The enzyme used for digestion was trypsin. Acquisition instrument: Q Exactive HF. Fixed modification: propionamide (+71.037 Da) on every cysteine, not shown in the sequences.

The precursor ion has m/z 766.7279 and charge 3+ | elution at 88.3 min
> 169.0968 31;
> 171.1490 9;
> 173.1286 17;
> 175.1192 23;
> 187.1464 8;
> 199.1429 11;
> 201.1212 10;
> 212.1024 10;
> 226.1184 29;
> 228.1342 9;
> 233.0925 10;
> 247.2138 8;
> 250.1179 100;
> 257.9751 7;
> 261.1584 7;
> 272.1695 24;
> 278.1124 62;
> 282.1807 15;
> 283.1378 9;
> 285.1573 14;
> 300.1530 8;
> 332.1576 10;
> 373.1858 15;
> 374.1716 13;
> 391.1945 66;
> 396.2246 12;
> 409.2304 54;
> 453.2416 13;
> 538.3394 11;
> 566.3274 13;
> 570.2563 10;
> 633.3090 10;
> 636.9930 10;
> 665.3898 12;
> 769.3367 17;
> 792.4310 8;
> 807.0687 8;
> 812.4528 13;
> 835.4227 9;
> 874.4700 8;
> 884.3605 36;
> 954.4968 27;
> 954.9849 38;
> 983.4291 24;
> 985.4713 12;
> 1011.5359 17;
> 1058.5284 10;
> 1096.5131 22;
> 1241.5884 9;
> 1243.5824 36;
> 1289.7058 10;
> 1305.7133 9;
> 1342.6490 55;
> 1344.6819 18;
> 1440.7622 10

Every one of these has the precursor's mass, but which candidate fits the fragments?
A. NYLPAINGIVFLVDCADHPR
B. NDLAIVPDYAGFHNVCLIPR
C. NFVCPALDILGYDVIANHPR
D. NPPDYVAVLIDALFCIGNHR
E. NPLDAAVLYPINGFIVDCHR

NYLPAINGIVFLVDCADHPR, choice A.

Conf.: 99%
Explained peaks: 169.0968 is internal PA, 175.1192 is y1+, 228.1342 is internal IN, 250.1179 is a2+, 261.1584 is internal FL, 272.1695 is y2+, 278.1124 is b2+, 282.1807 is internal LPA, 373.1858 is b3-H2O+, 374.1716 is b3-NH3+, 391.1945 is b3+, 396.2246 is internal PAIN, 409.2304 is y3+, 453.2416 is internal PAING, 566.3274 is internal PAINGI, 769.3367 is y6+, 884.3605 is y7+, 954.4968 is y17++, 983.4291 is y8+, 1096.5131 is y9+, 1243.5824 is y10+, 1342.6490 is y11+